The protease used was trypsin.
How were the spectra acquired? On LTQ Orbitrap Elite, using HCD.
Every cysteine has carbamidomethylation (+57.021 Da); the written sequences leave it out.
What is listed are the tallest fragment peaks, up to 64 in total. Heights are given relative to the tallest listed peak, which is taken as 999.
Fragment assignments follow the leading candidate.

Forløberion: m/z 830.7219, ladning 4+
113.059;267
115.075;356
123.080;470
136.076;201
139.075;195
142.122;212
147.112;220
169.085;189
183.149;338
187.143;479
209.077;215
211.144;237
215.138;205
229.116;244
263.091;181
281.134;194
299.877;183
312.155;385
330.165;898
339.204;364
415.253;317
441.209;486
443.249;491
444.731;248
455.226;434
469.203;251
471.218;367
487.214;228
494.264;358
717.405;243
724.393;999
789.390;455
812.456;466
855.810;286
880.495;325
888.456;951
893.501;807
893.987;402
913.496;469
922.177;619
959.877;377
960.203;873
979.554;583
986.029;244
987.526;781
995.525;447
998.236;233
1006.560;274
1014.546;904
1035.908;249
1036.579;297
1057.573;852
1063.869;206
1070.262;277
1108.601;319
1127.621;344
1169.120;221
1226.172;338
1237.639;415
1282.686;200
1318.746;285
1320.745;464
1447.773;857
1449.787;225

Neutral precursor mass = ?
3318.858 Da, i.e. (m/z − 1.00728) × 4.

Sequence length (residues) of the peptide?
Length: 29 residues.

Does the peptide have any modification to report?
None to report.

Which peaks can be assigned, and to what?
y1 +K at 147.112 | y7 at 880.495 | y8 +D at 995.525 | y9 +I at 1108.601 | y10 +E at 1237.639 | y12 +PI at 1447.773 | y12++ at 724.393 | y15++ +PLQ at 893.501 | y17++ +LL at 1006.560 | y21++ at 1226.172 | y22++ +I at 1282.686 | y24+++ +SL at 922.177 | y25+++ +L at 959.877 | y27+++ +DL at 1035.908 | b2 +LT at 215.138 | b3 +D at 330.165 | b4 +L at 443.249 | b3-H2O at 312.155 | a2 at 187.143 | a4 at 415.253 | int(PLQ) at 339.204 | Y immonium at 136.076 | y25+++ isotope at 960.203

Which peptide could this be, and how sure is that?
LTDLLSLINSTHLLPLQPIEIDYTVRVDK - very high, 99%

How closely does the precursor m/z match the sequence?
The computed m/z is 830.7182; the error is therefore +4.4 ppm.

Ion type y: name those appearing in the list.
y1, y7, y8, y9, y10, y12, y15, y17, y21, y22, y24, y25 and y27.

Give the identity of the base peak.
What appears at m/z 724.393 is y12++, namely the last 12 residues (PIEIDYTVRVDK), charge 2+.